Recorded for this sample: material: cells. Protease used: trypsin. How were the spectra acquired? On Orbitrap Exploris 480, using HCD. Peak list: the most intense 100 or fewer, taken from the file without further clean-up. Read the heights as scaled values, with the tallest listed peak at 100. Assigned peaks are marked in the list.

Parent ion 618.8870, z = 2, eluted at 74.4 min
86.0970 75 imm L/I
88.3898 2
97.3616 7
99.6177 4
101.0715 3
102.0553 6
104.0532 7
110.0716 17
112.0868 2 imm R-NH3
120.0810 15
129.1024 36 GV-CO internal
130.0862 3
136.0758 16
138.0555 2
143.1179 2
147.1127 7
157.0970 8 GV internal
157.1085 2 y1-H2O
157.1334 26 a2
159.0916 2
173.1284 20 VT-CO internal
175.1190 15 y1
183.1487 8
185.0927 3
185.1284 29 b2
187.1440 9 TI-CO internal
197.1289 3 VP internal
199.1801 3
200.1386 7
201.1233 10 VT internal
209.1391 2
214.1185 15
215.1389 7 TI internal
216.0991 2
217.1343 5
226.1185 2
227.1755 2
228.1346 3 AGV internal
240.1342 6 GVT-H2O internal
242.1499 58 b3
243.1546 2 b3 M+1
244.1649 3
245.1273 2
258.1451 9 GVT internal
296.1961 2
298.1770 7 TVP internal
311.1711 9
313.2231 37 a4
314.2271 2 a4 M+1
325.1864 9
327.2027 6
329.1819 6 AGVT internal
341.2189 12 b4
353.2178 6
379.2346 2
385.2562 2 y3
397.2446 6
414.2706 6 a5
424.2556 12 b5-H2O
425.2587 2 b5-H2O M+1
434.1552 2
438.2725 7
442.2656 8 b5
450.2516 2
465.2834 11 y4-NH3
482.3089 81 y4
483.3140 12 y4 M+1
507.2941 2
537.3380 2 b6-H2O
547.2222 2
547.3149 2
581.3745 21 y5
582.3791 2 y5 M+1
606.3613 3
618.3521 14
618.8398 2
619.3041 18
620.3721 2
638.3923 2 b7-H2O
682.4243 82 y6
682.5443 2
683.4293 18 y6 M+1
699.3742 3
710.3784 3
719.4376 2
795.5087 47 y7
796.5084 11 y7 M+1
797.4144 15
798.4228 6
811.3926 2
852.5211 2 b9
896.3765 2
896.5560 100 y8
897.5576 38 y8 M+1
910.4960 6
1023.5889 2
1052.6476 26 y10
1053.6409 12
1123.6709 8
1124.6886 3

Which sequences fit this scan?
LAGVTITVPPLR 99%